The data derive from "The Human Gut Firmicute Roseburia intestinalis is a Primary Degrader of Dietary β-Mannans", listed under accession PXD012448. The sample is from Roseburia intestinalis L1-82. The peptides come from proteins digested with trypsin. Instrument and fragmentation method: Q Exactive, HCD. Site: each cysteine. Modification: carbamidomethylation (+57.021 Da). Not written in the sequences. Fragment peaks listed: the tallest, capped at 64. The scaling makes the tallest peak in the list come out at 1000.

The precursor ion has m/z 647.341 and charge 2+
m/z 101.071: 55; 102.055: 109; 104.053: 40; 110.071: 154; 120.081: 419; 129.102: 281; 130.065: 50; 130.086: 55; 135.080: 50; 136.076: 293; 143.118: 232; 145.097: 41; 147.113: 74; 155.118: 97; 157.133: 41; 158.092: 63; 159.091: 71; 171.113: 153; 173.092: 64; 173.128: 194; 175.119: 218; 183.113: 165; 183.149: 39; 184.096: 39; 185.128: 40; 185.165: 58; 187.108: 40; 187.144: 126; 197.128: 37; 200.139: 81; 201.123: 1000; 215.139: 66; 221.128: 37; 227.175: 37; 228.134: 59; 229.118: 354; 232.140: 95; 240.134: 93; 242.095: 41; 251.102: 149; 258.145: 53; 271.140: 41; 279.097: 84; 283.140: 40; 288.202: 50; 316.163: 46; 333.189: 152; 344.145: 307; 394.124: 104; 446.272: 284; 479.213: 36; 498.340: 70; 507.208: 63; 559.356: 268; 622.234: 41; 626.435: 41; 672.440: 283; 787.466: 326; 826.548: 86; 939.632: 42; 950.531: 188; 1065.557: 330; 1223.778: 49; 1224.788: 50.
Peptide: N(deam)LDYDLIITGR, 98%
Mods: deamidation on N1
Elemental formula: C57H92N14O20
Calculated mass: 1292.6612 Da
Explained intensity: 59%
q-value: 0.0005
Protein's organism: Roseburia intestinalis
Peaks accounted for: imm. Y at 136.076, y1-NH3 at 158.092, y1 at 175.119, int. IT-CO at 187.144, int. IT-H2O at 197.128, a2 at 201.123, int. IT at 215.139, int. LI at 227.175, b2 at 229.118, y2 at 232.140, int. DY-CO at 251.102, int. DY at 279.097, y3-NH3 at 316.163, y3 at 333.189, b3 at 344.145, int. DYD at 394.124, y4 at 446.272, a4 at 479.213, b4 at 507.208, y5 at 559.356, b5 at 622.234, y6 at 672.440, y7 at 787.466, y8 at 950.531, y9 at 1065.557